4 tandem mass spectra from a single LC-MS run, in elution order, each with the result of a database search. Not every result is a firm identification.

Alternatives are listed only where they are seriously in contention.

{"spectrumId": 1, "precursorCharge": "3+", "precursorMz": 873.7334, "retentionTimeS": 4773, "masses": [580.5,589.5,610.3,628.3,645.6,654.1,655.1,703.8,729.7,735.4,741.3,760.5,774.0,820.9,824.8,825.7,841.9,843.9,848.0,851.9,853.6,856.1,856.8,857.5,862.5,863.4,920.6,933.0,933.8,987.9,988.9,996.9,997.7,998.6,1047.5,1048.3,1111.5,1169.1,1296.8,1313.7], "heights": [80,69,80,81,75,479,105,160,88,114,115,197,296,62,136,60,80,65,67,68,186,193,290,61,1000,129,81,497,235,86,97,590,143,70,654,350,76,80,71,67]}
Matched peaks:
580.5 → y5
920.6 → y9
589.5 → y11²⁺ +TR
654.1 → y12²⁺ +E
703.8 → y13²⁺ +V
824.8 → y15²⁺ +EL
996.9 → y18²⁺ +QDT
1047.5 → y19²⁺ +T
1111.5 → y20²⁺ +Q
741.3 → y20³⁺
628.3 → b6
1313.7 → b12
610.3 → b6-H2O
Best hit: DGED(-18.01)QTQDTELVETRPAGDGTFQK (prob. 0.10); else D(-18.01)GEDQTQDTELVETRPAGDGTFQK (prob. 0.10); else DGE(-18.01)DQTQDTELVETRPAGDGTFQK (prob. 0.10); else anything else (prob. 0.70)
Neutral mass: 2618.178 Da

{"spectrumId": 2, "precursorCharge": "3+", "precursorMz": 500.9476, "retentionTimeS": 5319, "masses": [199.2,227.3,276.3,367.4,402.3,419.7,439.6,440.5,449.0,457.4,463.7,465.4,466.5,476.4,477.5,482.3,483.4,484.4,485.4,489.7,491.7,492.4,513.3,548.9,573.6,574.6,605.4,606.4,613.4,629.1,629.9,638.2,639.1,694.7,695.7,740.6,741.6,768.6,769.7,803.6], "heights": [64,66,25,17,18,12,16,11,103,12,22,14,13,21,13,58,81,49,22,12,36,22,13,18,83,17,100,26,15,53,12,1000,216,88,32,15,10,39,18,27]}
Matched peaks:
276.3 → y2 +TR
476.4 → y4 +AE
605.4 → y5 +E
573.6 → y9²⁺
638.2 → y10²⁺ +E
694.7 → y11²⁺ +L
227.3 → b2 +LL
485.4 → b4 +EE
768.6 → b6 +K(+42.01)L
449.0 → b7²⁺ +K
629.1 → y10-H2O²⁺
606.4 → y5+i
769.7 → b6+i
Best hit: LLEEK(+42.01)LKEAETR (prob. 0.60); else LLEEKLK(+42.01)EAETR (prob. 0.25); else anything else (prob. 0.15)
Neutral mass: 1499.821 Da

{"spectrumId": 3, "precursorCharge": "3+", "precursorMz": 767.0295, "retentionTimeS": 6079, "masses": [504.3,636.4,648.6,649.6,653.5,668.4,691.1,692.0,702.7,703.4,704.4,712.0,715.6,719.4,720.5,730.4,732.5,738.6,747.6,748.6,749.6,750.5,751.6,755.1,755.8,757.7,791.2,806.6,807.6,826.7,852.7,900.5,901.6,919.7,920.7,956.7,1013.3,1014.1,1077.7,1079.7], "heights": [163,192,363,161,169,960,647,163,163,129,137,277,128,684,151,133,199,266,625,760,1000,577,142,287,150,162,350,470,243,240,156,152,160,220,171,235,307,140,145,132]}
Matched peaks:
648.6 → y5
691.1 → y14²⁺
919.7 → b9
1079.7 → b10 +C(+57.02)
712.0 → b15²⁺
956.7 → b20²⁺
1013.3 → b21²⁺ +I
901.6 → b9-H2O
719.4 → b7 or y6
738.6 → b16-H2O²⁺ or y15-H2O²⁺
747.6 → y15²⁺ or b16²⁺
791.2 → y16²⁺ or b17²⁺
806.6 → y7 or b8
826.7 → y17²⁺ or b18²⁺
649.6 → y5+i
Best hit: QGEYGLASIC(+57.02)N(+0.98)GGGGASAM(+15.99)LIQK (prob. 0.35); else Q(+0.98)GEYGLASIC(+57.02)NGGGGASAM(+15.99)LIQK (prob. 0.10); else anything else (prob. 0.55)
Neutral mass: 2298.067 Da

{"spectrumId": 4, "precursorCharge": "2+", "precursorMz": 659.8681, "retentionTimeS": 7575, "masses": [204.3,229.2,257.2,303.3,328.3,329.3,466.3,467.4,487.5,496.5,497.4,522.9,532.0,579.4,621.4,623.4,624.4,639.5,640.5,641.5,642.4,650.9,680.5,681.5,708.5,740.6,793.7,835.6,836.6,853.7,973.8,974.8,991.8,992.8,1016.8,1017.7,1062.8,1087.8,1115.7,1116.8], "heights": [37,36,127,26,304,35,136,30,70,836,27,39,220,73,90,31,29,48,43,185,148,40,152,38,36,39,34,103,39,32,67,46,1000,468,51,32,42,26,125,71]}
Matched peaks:
204.3 → y2 +GK
303.3 → y3 +V
466.3 → y4 +Y
579.4 → y5 +L
680.5 → y6 +T
793.7 → y7 +L
991.8 → y9 +PT
496.5 → y9²⁺
1062.8 → y10 +A
532.0 → y10²⁺
257.2 → b2 +(+27.99)-DI
328.3 → b3 +A
639.5 → b6 +PTL
740.6 → b7 +T
853.7 → b8 +L
1016.8 → b9 +Y
1115.7 → b10 +V
973.8 → y9-H2O
522.9 → y10-H2O²⁺
621.4 → b6-H2O
835.6 → b8-H2O
229.2 → a2
1087.8 → a10
467.4 → y4+i
681.5 → y6+i
992.8 → y9+i
1017.7 → b9+i
1116.8 → b10+i
Best hit: (+27.99)-DIAPTLTLYVGK (prob. 0.85); else anything else (prob. 0.15)
Modifications: formylation on the N-terminus | Bonds covered: 8 of 11 | Neutral mass: 1317.722 Da

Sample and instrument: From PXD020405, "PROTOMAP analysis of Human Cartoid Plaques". The sample was sourced from Homo sapiens. Sample details: material: carotid atherosclerotic plaque tissue; clinical group: carotid atherosclerosis; method: SDS-PAGE in-gel tryptic digest, label-free LC-MS/MS; fraction: gel band 13. Protein cleavage by trypsin. Note that fragmentation was by CID. The fragment scans are low resolution (about ±0.5 m/z).